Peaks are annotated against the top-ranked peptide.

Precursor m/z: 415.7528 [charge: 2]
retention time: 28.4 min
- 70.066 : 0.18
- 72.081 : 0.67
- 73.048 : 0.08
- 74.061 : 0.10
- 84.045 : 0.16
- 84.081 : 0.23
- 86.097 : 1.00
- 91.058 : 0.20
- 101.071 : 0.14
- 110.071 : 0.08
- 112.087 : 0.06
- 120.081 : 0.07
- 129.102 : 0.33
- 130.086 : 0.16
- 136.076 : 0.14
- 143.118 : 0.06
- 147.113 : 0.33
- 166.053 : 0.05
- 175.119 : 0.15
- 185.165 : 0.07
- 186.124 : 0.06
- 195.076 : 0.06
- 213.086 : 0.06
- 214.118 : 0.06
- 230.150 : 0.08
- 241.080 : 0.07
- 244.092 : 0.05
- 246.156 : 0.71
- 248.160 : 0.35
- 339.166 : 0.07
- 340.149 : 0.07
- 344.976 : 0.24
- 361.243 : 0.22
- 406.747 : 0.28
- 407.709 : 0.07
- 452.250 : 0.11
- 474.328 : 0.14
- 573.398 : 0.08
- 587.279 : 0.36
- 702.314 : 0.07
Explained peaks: 72.081 = imm V | 74.061 = imm T | 84.045 = imm E-18 | 84.081 = imm K-17 | 86.097 = imm L/I | 101.071 = a1 | 129.102 = y1-18 | 130.086 = y1-17 | 147.113 = y1 | 230.150 = y2-18 | 241.080 = b2-17 | 248.160 = y2 | 339.166 = b3-18 | 340.149 = b3-17 | 361.243 = y3 | 406.747 = precursor-18^2 | 452.250 = b4-18 | 474.328 = y4 | 573.398 = y5
Ranked matches:
1. QEVIITK (99%)
Mods: none
Calculated mass: 829.4909 Da
Error: +0.2 ppm
Share of listed intensity explained: 61%
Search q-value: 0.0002
Protein match: Helicase-like transcription factor (HLTF, Q14527)
Protein positions: 953-959
Species: Homo sapiens
Measured neutral mass: 829.491 Da
Order taken from the database: Q1-E2

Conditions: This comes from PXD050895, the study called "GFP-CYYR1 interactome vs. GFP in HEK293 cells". Sample organism: Homo sapiens. Sample conditions: strain: HEK293; material: cell lysate; extract: GFP-Trap affinity pull-down. The proteins were cleaved with trypsin. Spectra were acquired by HCD fragmentation; the instrument was Q Exactive HF-X.